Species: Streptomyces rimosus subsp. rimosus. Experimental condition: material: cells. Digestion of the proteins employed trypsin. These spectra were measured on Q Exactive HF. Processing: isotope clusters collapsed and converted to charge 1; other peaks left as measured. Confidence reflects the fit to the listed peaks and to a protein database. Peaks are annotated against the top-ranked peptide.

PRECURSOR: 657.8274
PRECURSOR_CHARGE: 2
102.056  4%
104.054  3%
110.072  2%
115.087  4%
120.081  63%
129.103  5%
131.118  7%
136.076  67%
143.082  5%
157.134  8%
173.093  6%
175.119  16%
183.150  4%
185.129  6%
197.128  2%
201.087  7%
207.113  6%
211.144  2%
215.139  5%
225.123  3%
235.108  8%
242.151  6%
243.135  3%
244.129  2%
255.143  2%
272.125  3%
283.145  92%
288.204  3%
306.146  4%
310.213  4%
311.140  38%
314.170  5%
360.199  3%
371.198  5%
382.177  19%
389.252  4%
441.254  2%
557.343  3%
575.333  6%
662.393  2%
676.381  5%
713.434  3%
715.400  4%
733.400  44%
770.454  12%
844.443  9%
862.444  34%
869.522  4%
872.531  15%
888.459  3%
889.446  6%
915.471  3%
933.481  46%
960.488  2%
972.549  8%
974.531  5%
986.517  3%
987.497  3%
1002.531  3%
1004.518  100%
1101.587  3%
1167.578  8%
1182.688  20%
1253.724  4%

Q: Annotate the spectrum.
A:
y1	175.12
y2	288.20
y3	389.25
y4	575.33
y5	676.38
y6	733.40
y7	862.44
y8	933.48
y9	1004.52
y10	1167.58
b2	311.14
b3	382.18
y8-H2O	915.47
y9-NH3	987.50
a2	283.15
int. AA-CO	115.09
int. AA	143.08
int. AE-CO	173.09
int. TL-H2O	197.13
int. AE	201.09
int. YA-CO	207.11
int. TL	215.14
int. YA	235.11
int. AAE	272.13
int. YAA	306.15
Imm-E	102.06
Imm-F	120.08
Imm-Y	136.08

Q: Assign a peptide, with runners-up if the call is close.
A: FYAAEGTWTLR
Chance of being right: 0.99

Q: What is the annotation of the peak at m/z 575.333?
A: The peak at m/z 575.333 is assigned to y4, which represents the last 4 residues (WTLR), charge 1+.

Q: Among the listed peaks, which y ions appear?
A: y1, y2, y3, y4, y5, y6, y7, y8, y9 and y10.

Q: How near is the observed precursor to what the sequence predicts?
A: By calculation the m/z is 657.8275, which means an error of -0.1 ppm.

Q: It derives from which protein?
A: alpha-amylase (SRIMR7_16610, A0ABY3Z1E6), residues 59 to 69.